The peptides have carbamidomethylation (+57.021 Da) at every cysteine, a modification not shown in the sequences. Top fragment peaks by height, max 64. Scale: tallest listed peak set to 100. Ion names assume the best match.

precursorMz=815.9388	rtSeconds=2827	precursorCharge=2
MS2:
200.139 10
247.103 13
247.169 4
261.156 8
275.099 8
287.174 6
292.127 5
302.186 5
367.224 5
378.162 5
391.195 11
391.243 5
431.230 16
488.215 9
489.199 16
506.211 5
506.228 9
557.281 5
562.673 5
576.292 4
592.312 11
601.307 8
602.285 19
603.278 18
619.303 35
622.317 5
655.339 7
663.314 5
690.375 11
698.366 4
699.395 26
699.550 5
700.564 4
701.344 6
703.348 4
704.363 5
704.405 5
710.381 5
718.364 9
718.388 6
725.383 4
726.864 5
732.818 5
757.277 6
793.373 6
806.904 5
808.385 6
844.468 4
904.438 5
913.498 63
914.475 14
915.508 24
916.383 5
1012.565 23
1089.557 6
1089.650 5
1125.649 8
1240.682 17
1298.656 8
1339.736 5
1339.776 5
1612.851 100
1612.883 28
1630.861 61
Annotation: 913.498 y9 | 1630.861 parent | 619.303 b5 | 699.395 y7 | 1012.565 y10 | 602.285 b5-NH3 | 1240.682 y12 | 489.199 b4-NH3 | 914.475 b8-H2O | 391.195 b3 | 200.139 y2-H2O | 506.228 b4 | 488.215 b4-H2O | 601.307 b5-H2O | 1125.649 y11 | 275.099 b2-NH3 | 1298.656 b12-H2O | 718.388 b6 | 701.344 b6-NH3 | 292.127 b2 | 378.162 internal YVD | 1339.736 y13
Sequence: QYVDLVVDGVIDPAK (fairly confident, 90%)
Modified residues: none; Calculated mass: 1629.8614 Da; Error: +1.0 ppm; Share of listed intensity explained: 48%; Source protein: Chaperonin GroEL (groEL, B8H163); Residues: 485-499; Observed mass: 1629.863 Da; Specificity: one end was not made by the enzyme

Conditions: Species sampled: Caulobacter vibrioides NA1000. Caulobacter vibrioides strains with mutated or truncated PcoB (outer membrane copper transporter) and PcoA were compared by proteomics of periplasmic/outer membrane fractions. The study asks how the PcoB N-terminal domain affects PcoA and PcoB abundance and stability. Sample conditions: strain: NA1000; medium: PYE. Peptides were generated by digestion with trypsin. The mass spectrometer was timsTOF Pro.